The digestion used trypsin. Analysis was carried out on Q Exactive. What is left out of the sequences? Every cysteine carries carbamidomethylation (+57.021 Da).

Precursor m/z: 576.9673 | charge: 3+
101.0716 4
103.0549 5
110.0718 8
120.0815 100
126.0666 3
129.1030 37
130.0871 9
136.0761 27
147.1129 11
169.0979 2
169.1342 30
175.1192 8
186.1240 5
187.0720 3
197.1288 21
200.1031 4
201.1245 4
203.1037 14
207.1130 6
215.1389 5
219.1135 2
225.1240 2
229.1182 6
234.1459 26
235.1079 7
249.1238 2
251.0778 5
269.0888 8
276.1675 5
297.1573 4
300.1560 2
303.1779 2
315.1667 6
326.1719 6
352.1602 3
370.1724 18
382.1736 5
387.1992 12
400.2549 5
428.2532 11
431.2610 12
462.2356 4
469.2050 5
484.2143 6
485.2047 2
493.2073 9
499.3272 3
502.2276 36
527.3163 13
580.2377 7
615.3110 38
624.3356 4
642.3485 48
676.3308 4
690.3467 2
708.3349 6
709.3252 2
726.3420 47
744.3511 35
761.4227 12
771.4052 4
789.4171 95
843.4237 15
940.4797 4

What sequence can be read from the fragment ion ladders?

The precursor's neutral mass is 1727.880 Da, given m/z 576.9673 and charge 3+.

The y series goes from the C-terminus, and its starting value is water plus a proton (19.018):
y1 147.1129: +128.0951 = K
y2 234.1459: +87.0330 = S
y3 387.1992: +153.0533 = H(+15.99)
y4 502.2276: +115.0284 = D
y5 615.3110: +113.0834 = L/I
y6 744.3511: +129.0401 = E
y7 843.4237: +99.0726 = V
y8 940.4797: +97.0560 = P
The gap from the last y ion to the whole peptide (MH+) is 788.41, which corresponds to an unresolved gap

b ladder from the N-terminus, baseline proton = 1.007:
b2 186.1240: +185.1167 = tentatively G + K, order unknown
b3 315.1667: +129.0427 = E
b4 428.2532: +113.0865 = L/I
b5 527.3163: +99.0631 = V
b6 642.3485: +115.0322 = D
b7 789.4171: +147.0686 = F

From these steps alone: [185.1167]ELVDFPVELDH[Oxidation]SK. I and L are not distinguished.

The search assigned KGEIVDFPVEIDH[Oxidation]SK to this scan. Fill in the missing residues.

Gap 185.1167 -> KG (185.116)
The whole peptide comes to 1727.873 Da, against 1727.880 measured.

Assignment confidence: probable, 90%
Peak identities:
110.07: immonium H
120.08: immonium F
129.10: y1-H2O
130.09: y1-NH3
147.11: y1
169.10: b2-NH3
169.13: PV-CO internal
186.12: b2
187.07: GE internal
197.13: PV internal
201.12: VE-CO internal
229.12: VE internal
234.15: y2
269.09: DH[Oxidation] internal
297.16: b3-H2O
300.16: GEI internal
315.17: b3
326.17: PVE internal
370.17: y3-NH3
382.17: IDH[Oxidation] internal
387.20: y3
400.25: a4
428.25: b4
469.21: IDH[Oxidation]S internal
484.21: y4-H2O
485.20: y4-NH3
499.33: a5
502.23: y4
527.32: b5
615.31: y5
624.34: b6-H2O
642.35: b6
726.34: y6-H2O
744.35: y6
761.42: a7
771.41: b7-H2O
789.42: b7
843.42: y7
940.48: y8